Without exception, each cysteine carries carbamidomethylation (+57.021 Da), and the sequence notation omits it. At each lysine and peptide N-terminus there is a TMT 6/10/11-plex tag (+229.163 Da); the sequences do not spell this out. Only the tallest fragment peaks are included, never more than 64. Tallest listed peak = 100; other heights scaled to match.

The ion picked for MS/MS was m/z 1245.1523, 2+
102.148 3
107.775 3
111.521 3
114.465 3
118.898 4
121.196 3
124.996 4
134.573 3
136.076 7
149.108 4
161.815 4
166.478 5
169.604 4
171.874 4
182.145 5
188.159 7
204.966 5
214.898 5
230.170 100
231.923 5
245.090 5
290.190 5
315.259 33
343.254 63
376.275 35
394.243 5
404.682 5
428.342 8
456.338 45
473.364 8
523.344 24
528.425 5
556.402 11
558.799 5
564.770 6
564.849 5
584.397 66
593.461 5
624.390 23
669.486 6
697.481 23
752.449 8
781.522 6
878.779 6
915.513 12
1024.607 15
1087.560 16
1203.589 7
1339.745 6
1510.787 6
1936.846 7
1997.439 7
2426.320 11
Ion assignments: 136.076 (imm Y), 230.170 (cleaved tag), 315.259 (a_1), 343.254 (b_1), 376.275 (y_1), 428.342 (a_2), 456.338 (b_2), 523.344 (y_2), 556.402 (a_3), 584.397 (b_3), 624.390 (y_3), 669.486 (a_4), 697.481 (b_4), 752.449 (y_4), 915.513 (y_5), 1087.560 (y_7), 1510.787 (b_12-CH4SO)
Best hit: LIQLM(+15.99)NETVDGDYQTFK, 99%
Modified residues: oxidation on M5; Elemental formula: C105[13C]8H179N23[15N]2O35S; Calculated mass: 2488.2925 Da; Backbone bonds with an ion: 10 of 16; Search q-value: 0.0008; Measured neutral mass: 2488.290 Da; Order not shown by the fragments: M5-D10, G11-D12

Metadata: The digesting enzyme was trypsin. Instrument = Orbitrap Fusion Lumos.